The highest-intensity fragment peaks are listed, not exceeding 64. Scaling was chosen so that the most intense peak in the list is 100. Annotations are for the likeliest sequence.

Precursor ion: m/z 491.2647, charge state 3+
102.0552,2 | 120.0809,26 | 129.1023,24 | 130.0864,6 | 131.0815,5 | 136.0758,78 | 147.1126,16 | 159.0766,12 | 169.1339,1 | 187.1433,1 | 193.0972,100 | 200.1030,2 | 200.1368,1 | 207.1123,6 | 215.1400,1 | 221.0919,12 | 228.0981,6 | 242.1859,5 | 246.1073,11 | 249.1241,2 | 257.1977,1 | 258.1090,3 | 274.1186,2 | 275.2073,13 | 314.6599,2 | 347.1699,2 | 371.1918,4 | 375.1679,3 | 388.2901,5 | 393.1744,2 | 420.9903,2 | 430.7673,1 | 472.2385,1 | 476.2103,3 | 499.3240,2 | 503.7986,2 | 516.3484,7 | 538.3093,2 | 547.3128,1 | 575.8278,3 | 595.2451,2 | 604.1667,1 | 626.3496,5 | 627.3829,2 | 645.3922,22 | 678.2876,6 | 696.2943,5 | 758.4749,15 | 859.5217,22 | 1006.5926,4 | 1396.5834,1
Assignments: 102.0552 imm E, 120.0809 imm F, 129.1023 y1-H2O, 130.0864 y1-NH3, 131.0815 internal-TG-CO, 136.0758 imm Y, 147.1126 y1, 159.0766 internal-TG, 187.1433 internal-TI-CO, 193.0972 a2, 215.1400 internal-TI, 221.0919 b2, 228.0981 internal-TGS-H2O, 242.1859 internal-IK, 246.1073 internal-TGS, 249.1241 internal-FT, 257.1977 y2-H2O, 258.1090 internal-EQ, 275.2073 y2, 371.1918 internal-IEQ, 388.2901 y3, 393.1744 internal-TGSF, 472.2385 internal-TIEQ, 499.3240 y4-NH3, 503.7986 y8^2+, 516.3484 y4, 538.3093 y9-H2O^2+, 547.3128 y9^2+, 575.8278 y10^2+, 595.2451 b6-H2O, 626.3496 y11^2+, 627.3829 y5-H2O, 645.3922 y5, 696.2943 b7-H2O, 758.4749 y6, 859.5217 y7, 1006.5926 y8
Ranked matches: {"GYTGSFTIEQIKK": "very high, 99%"}
Molecular formula: C67H106N16O21 | Theoretical neutral mass: 1470.7718 Da | Precursor error: +0.3 ppm | Matched intensity: 93% | Cleavages seen: 11 of 12 | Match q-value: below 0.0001 | Protein: Exosome complex component Rrp42 (ecx2, A0A060HBQ2) | Taxon: Nitrososphaera viennensis | Precursor neutral mass: 1470.772 Da | Stretches of unproven order: G1-Y2

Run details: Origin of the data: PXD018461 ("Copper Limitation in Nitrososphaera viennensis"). The sample comes from Nitrososphaera viennensis EN76. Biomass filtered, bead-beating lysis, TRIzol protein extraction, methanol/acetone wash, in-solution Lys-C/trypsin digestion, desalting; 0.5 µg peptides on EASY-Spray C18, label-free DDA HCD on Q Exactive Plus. Experimental condition: strain: EN76; material: cells; treatment: copper limitation (TETA chelator); time: 13 days; extract: TRIzol protein extract. The peptides come from proteins digested with trypsin. Instrument: Q Exactive Plus. These are deconvoluted peaks, so an ion of higher charge, the precursor included, can appear at its 1+ m/z.